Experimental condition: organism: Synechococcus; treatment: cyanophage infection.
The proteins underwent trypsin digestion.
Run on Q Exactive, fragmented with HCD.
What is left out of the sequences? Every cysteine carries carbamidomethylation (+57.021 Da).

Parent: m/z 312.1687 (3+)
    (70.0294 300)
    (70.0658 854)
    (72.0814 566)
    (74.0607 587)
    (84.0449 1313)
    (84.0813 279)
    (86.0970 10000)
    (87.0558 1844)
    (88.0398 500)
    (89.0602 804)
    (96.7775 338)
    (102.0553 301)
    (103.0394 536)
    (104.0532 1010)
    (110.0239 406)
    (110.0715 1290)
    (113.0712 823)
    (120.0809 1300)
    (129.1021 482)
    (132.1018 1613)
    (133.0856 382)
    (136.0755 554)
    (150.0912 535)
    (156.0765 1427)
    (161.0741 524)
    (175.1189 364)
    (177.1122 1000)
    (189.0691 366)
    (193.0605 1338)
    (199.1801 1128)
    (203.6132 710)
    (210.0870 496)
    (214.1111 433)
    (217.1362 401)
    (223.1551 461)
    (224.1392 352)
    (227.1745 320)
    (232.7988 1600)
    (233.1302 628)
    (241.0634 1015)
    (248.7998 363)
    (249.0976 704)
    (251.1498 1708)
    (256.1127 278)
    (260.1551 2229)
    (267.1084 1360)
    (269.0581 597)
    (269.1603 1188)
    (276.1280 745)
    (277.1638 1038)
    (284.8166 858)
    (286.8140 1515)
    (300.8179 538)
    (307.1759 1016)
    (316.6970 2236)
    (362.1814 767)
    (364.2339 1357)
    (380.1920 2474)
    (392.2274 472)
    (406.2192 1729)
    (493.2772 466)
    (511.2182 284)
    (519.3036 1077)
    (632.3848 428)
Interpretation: NGMLLHIH
Estimated confidence: high
Mods: none; Elemental formula: C41H67N13O10S; Theoretical neutral mass: 933.4855 Da; Share of listed intensity explained: 44%; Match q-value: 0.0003; Neutral mass: 933.484 Da
Peak labels: immonium L/I 86.0970, a1 87.0558, immonium M 104.0532, immonium H 110.0715, y1 156.0765, y3²⁺ 203.6132, y2-H2O 251.1498, y4²⁺ 260.1551, y2 269.1603, y5²⁺ 316.6970, internal LLH 364.2339, y3 406.2192, y4 519.3036, y5 632.3848